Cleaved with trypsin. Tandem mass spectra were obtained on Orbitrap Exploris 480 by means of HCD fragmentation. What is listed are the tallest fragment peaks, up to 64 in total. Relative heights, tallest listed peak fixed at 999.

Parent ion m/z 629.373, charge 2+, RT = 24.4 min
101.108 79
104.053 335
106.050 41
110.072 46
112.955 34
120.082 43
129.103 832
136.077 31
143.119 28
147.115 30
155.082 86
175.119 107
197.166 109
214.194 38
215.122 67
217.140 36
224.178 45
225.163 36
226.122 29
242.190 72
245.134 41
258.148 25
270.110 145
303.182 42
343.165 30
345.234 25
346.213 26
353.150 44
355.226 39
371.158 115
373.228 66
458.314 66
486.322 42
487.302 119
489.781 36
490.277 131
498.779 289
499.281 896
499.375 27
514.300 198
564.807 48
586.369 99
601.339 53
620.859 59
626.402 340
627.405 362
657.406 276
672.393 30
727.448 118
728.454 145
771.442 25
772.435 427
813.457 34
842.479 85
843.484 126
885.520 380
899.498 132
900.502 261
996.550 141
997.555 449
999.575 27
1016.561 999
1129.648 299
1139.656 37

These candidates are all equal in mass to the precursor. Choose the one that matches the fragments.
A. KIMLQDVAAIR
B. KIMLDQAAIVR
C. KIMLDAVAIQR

KIMLDAVAIQR (C).

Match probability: 99%
Assigned peaks: y1 at 175.12, y2 at 303.18, y4 at 487.30, y5 at 586.37, y6 at 657.41, y7 at 772.44, y8 at 885.52, y9 at 1016.56, y10 at 1129.65, b2 at 242.19, b3 at 373.23, b5 at 601.34, b7 at 771.44, b8 at 842.48, b2-H2O at 224.18, b2-NH3 at 225.16, a1 at 101.11, a2 at 214.19, a3 at 345.23, precursor-NH3(2+) at 620.86, imm(M) at 104.05
Apparently also in the isolation window: AGMPGDTPAALVR, charge 2, m/z 628.33; its peaks: y4 at 458.31, y6 at 626.40, y7 at 727.45, y9 at 899.50, y10 at 996.55